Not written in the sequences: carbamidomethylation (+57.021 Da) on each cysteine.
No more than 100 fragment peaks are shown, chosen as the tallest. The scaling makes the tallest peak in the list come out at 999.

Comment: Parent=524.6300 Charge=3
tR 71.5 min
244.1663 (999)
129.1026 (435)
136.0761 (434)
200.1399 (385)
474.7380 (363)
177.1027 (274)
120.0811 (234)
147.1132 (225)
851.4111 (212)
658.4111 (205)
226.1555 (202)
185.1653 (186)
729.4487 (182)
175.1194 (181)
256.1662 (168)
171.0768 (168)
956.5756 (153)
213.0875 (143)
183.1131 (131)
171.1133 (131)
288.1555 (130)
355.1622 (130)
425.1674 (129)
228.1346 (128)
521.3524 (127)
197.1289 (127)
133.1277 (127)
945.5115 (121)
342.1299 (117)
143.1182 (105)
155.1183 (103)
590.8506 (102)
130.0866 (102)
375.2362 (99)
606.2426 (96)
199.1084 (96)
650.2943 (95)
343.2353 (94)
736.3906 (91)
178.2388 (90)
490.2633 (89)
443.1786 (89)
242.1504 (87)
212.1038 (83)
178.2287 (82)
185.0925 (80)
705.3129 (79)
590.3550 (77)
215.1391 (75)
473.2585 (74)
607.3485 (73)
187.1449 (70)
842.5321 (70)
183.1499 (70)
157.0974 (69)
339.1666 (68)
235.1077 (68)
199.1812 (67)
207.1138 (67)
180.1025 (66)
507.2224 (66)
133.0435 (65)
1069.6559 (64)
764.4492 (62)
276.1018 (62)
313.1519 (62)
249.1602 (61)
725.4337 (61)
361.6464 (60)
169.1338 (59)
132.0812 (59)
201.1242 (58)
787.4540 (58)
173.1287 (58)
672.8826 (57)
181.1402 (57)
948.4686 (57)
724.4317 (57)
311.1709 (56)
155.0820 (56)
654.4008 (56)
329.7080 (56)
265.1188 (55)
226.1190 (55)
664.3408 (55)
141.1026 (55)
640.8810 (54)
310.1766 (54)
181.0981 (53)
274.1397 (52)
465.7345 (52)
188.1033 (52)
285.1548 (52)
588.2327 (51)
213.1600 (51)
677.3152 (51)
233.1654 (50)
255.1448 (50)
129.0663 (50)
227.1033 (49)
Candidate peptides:
- NLM[+15.9949]QLNLAHNILR[+6.0201] (very likely, 90%)
PTMs: oxidation on M3 and a heavy SILAC label on R13 | Calculated monoisotopic mass: 1570.8709 Da | Precursor error: -1.7 ppm | Explained intensity: 15% | Bond coverage: 8 of 12 | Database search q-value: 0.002 | From protein: Prolargin (PRELP, P51888) | Location: 222-234 | Protein's organism: Homo sapiens | Observed mass: 1570.868 Da
Labelled peaks: 200.1399 -> a2, 658.4111 -> y5, 729.4487 -> y6, 956.5756 -> y8, 228.1346 -> b2, 521.3524 -> y4, 590.8506 -> y10-NH3 2+, 842.5321 -> y7, 1069.6559 -> y9, 672.8826 -> y11 2+, 181.1402 -> y1, 311.1709 -> b3-CH4SO, 329.7080 -> y5 2+, 640.8810 -> y11-CH4SO 2+

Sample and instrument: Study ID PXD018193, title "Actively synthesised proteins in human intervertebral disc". Organism(s): Homo sapiens. Recorded for this sample: material: nucleus pulposus; clinical group: adolescent idiopathic scoliosis (young, non-degenerated); treatment: ex vivo explant culture with heavy arginine and lysine in hypoxia (1% oxygen); time: 7 days; medium: arginine- and lysine-free alpha-MEM with 10% dialysed FBS, Arg6 and Lys4. Digestion of the proteins employed trypsin. Spectra from Orbitrap Fusion Lumos, fragmentation method HCD.